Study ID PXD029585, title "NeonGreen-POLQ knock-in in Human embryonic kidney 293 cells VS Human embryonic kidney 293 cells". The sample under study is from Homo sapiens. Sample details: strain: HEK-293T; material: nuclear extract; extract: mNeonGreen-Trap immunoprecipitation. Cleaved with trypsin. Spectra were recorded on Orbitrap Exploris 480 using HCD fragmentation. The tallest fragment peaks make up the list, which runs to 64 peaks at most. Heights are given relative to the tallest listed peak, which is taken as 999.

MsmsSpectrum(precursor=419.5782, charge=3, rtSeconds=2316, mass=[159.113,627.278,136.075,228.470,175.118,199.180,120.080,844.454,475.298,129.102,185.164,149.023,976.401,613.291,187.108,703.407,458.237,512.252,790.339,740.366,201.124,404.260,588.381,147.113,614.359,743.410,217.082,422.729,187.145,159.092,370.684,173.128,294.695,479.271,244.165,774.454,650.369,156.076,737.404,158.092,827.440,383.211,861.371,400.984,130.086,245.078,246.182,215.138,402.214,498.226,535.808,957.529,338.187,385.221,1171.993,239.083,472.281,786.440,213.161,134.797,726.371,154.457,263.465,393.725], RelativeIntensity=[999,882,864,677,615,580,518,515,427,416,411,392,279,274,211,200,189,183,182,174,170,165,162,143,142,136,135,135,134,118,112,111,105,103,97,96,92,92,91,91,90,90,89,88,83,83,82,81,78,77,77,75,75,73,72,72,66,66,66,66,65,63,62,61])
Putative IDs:
1) SVLITEDRVPK (99%)
Modifications: none; Calculated monoisotopic mass: 1255.7136 Da; Matched intensity: 24%; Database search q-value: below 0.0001; Neutral mass: 1255.713 Da; Stretches of unproven order: S1-V2, D7-V9
Explained peaks: y1-H2O at 129.102, y1-NH3 at 130.086, y1 at 147.113, a2 at 159.113, b2 at 187.108, y2 at 244.165, y7++ at 422.729, y8++ at 479.271, y9++ at 535.808, y5 at 614.359, y6-NH3 at 726.371, y6 at 743.410, y7 at 844.454, y8 at 957.529